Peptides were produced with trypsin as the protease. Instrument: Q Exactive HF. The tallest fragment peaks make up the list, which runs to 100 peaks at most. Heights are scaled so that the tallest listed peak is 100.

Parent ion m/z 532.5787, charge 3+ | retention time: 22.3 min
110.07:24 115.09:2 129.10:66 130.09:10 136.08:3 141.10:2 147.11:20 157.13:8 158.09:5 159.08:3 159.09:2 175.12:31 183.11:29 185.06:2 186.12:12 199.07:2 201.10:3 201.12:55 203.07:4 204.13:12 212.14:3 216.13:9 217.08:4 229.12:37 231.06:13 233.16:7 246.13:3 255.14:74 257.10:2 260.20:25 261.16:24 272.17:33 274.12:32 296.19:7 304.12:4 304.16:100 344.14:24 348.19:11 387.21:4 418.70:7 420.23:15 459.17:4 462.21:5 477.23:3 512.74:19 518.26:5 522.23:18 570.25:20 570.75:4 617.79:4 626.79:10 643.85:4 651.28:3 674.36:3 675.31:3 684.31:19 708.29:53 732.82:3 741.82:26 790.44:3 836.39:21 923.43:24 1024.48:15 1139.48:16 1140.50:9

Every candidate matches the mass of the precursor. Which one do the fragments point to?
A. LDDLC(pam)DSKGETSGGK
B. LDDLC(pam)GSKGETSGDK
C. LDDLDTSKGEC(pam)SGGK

C, which is LDDLDTSKGEC(pam)SGGK. Matched b and y ions by option: 11 for A, 8 for B and 20 for C.

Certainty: good
Labelled peaks: y1-H2O = 129.10, y1-NH3 = 130.09, y1 = 147.11, y2-H2O = 186.12, int. DT-H2O = 199.07, a2 = 201.12, int. DD-CO = 203.07, y2 = 204.13, int. SK = 216.13, int. DT = 217.08, b2 = 229.12, int. DD = 231.06, y3 = 261.16, b3 = 344.14, y4 = 348.19, y8++ = 418.70, int. DDLD = 459.17, y9++ = 462.21, y10++ = 512.74, y5 = 522.23, y11++ = 570.25, y12-H2O++ = 617.79, y12++ = 626.79, y6 = 651.28, y13-H2O++ = 675.31, y13++ = 684.31, y7 = 708.29, y14-H2O++ = 732.82, y14++ = 741.82, y8 = 836.39, y9 = 923.43, y10 = 1024.48, y11 = 1139.48